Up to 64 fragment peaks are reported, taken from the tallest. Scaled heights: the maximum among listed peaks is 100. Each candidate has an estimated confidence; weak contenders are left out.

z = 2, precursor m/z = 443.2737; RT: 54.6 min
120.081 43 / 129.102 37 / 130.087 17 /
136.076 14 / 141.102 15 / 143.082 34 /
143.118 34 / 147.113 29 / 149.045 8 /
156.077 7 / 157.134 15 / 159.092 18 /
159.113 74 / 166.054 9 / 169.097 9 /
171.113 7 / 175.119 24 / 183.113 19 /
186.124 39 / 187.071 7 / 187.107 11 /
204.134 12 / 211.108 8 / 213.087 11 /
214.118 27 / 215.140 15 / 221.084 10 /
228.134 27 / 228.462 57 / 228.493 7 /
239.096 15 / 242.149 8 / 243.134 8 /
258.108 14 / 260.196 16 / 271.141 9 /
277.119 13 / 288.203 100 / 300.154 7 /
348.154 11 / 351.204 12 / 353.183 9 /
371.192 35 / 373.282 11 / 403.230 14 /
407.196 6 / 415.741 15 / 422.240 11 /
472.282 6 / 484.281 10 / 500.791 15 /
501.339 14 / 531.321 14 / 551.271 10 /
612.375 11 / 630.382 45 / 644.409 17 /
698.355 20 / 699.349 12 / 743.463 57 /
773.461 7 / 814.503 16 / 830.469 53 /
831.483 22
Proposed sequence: AALEQLLK
Assignment confidence: 99%
Close rivals: none found
Modified residues: none; Elemental formula: C40H72N10O12; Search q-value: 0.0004; Neutral mass: 884.533 Da; Stretches of unproven order: none
Annotation:
- 129.102: y1-H2O
- 130.087: y1-NH3
- 143.082: b2
- 147.113: y1
- 260.196: y2
- 373.282: y3
- 501.339: y4
- 612.375: y5-H2O
- 630.382: y5
- 743.463: y6
- 814.503: y7
Likely co-fragmented peptide: INVGIGEIKDIR, 3+, precursor 442.93. Ions: y1 175.119, b2 228.134, y2 288.203, y3 403.230, y4 531.321, y5 644.409, y7 830.469

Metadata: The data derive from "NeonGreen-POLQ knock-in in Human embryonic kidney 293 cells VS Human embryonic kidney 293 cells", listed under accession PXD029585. The origin of the sample is Homo sapiens. The proteins had been digested by trypsin. The fragmentation method was HCD, and the measurements were made on Orbitrap Exploris 480.